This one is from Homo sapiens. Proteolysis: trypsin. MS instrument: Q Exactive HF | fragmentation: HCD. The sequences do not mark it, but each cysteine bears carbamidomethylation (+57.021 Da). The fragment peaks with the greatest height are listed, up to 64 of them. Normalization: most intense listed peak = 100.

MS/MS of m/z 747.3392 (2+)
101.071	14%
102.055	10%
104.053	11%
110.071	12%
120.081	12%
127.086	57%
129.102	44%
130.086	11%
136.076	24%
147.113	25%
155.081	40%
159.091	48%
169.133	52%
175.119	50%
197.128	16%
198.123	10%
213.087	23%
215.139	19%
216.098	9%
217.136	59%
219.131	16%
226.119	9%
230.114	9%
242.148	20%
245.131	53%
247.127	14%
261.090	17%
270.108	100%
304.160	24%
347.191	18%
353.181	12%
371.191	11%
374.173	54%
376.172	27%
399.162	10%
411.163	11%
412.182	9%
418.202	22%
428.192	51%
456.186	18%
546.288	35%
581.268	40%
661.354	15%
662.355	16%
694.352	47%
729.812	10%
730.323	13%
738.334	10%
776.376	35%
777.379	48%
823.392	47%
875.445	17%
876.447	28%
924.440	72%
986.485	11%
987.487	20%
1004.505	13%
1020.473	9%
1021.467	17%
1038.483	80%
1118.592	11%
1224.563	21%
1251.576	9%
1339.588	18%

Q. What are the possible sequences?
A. GPDWNTELYNER, almost certain, 99%

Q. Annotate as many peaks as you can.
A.
| m/z | ion |
|---|---|
| 270.108 | b3 |
| 1038.483 | y8 |
| 924.440 | y7 |
| 127.086 | a2 |
| 428.192 | a4 |
| 175.119 | y1 |
| 159.091 | immonium W |
| 823.392 | y6 |
| 694.352 | y5 |
| 155.081 | b2 |
| 581.268 | y4 |
| 136.076 | immonium Y |
| 304.160 | y2 |
| 213.087 | int PD |
| 418.202 | y3 |
| 1224.563 | y9 |
| 456.186 | b4 |
| 1339.588 | y10 |
| 399.162 | int PDW |
| 738.334 | p-H2O++ |
| 102.055 | immonium E |
| 1020.473 | y8-H2O |
| 216.098 | int NT |

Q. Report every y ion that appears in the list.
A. y1, y2, y3, y4, y5, y6, y7, y8, y9 and y10.

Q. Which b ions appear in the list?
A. b2, b3 and b4.

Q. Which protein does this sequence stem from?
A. Phosphorylase b kinase regulatory subunit alpha, skeletal muscle isoform (PHKA1, P46020), residues 791 to 802.